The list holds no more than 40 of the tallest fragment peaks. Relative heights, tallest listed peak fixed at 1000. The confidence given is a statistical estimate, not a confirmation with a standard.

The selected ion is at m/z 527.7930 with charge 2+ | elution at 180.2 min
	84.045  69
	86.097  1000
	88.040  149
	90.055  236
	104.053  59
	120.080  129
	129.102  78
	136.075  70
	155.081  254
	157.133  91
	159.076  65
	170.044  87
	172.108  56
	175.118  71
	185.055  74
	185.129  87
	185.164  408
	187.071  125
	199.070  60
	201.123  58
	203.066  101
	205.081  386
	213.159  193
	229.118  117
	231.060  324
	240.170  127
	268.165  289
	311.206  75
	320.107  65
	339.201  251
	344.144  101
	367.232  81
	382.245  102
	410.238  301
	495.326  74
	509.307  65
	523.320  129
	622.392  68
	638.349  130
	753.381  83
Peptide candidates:
* VLPGIAALDDA, 0.99
Modified residues: none; Calculated monoisotopic mass: 1053.5706 Da; Error: +0.8 ppm; Backbone bonds with an ion: 6 of 10; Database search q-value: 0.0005; Residues whose order the peaks leave open: V1-L2, P3-G4, I5-A7
Interpreted peaks: 86.097 imm. L/I; 88.040 imm. D; 90.055 y1; 155.081 int(PG); 157.133 int(IA-CO); 185.129 int(IA); 185.164 a2; 187.071 y2-H2O; 201.123 int(LD-CO); 203.066 int(DD-CO); 205.081 y2; 213.159 b2; 229.118 int(LD); 231.060 int(DD); 268.165 int(LPG); 320.107 y3; 339.201 int(PGIA); 344.144 int(LDD); 367.232 b4; 410.238 int(PGIAA); 523.320 int(PGIAAL); 622.392 b7

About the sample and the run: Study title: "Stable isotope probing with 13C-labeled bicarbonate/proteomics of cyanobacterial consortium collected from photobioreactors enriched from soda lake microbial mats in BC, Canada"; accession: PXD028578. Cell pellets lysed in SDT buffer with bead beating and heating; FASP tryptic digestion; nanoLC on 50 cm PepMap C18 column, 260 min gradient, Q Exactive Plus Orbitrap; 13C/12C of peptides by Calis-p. Sample conditions: organism: cyanobacterial consortium (Candidatus Phormidium alkaliphilum with heterotrophic bacteria); material: cell pellet; treatment: 13C-bicarbonate (2% 13C); setting: stirred photobioreactor, 16:8 h light:dark. The sample was digested using trypsin. The spectra were recorded with HCD fragmentation.